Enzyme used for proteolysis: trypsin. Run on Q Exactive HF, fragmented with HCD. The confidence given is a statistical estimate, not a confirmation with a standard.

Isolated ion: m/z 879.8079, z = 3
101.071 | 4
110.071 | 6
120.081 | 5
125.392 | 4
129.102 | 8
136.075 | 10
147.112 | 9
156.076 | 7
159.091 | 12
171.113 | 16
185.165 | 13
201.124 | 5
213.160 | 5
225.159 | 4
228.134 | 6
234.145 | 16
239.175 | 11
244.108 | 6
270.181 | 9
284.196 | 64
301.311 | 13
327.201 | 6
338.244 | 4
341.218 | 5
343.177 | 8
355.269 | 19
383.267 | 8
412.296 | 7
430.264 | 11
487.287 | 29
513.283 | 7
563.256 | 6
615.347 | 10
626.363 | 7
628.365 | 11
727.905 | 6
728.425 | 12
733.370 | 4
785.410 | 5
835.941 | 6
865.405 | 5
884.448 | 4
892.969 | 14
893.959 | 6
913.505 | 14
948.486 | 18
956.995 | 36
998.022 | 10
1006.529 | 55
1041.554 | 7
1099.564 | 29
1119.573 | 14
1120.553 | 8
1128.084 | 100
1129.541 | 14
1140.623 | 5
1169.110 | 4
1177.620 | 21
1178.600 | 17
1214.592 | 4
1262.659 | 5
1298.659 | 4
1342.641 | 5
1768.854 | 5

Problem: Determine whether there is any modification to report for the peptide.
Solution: No, none.

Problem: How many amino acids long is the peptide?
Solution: 25 residues in total.

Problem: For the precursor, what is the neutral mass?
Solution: Applying (m/z − 1.00728) × 3 yields 2636.402 Da.

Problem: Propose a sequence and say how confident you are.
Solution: LGLVGWVQNTDRGTVQGQLQGPVSK - confident, 99%

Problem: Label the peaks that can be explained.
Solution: y1 (147.11); y2 (234.15); y4 (430.26); y5 (487.29); y6 (615.35); y7 (728.43); y9 (913.51); y10 (1041.55); y11 (1140.62); y14(2+) (727.91); y15(2+) (785.41); y16(2+) (835.94); y17(2+) (892.97); y18(2+) (957.00); y19(2+) (1006.53); y20(2+) (1099.56); y21(2+) (1128.08); y22(2+) (1177.62); y24(2+) (1262.66); b2 (171.11); b3 (284.20); b4 (383.27); b6 (626.36); y1-H2O (129.10); y17-NH3(2+) (884.45); y18-NH3(2+) (948.49); y19-NH3(2+) (998.02); y21-NH3(2+) (1119.57); y22-NH3(2+) (1169.11); a4 (355.27); internal LV-CO (185.17); internal TV (201.12); internal LV (213.16); internal VQ (228.13); internal GW (244.11); internal GLV (270.18); internal GLVG (327.20); internal VGW (343.18); imm Q (101.07); imm W (159.09)

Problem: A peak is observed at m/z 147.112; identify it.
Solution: The identity of the m/z 147.112 peak is y1: the last residue (K), charge 1+.